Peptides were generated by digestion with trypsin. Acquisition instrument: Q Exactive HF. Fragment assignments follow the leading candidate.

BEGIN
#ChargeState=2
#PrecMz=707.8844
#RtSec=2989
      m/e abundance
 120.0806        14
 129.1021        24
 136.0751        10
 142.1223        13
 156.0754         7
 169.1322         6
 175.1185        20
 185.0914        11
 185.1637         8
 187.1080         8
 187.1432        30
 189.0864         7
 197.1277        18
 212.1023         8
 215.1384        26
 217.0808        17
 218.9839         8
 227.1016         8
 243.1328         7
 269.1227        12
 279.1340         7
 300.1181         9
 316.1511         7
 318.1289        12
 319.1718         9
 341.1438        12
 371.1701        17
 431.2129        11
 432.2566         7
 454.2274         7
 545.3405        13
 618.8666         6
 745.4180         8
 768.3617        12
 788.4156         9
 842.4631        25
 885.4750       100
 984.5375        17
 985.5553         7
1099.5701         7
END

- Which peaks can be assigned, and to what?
  175.1185 [y1]; 319.1718 [y3]; 432.2566 [y4]; 545.3405 [y5]; 885.4750 [y8]; 984.5375 [y9]; 1099.5701 [y10]; 215.1384 [b2]; 431.2129 [b4]; 197.1277 [b2-H2O]; 187.1432 [a2]; 189.0864 [int. TD-CO]; 212.1023 [int. PN]; 217.0808 [int. TD]; 243.1328 [int. EL]; 300.1181 [int. TTD-H2O]; 316.1511 [int. TDV]; 318.1289 [int. TTD]; 341.1438 [int. PNE]; 454.2274 [int. PNEL]

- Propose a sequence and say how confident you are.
  LTTDVPNELLGSR
How sure: 90%
Alternatives: none

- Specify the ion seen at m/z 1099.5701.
  m/z 1099.5701 is labelled y10, which refers to the last 10 residues (DVPNELLGSR), charge 1+.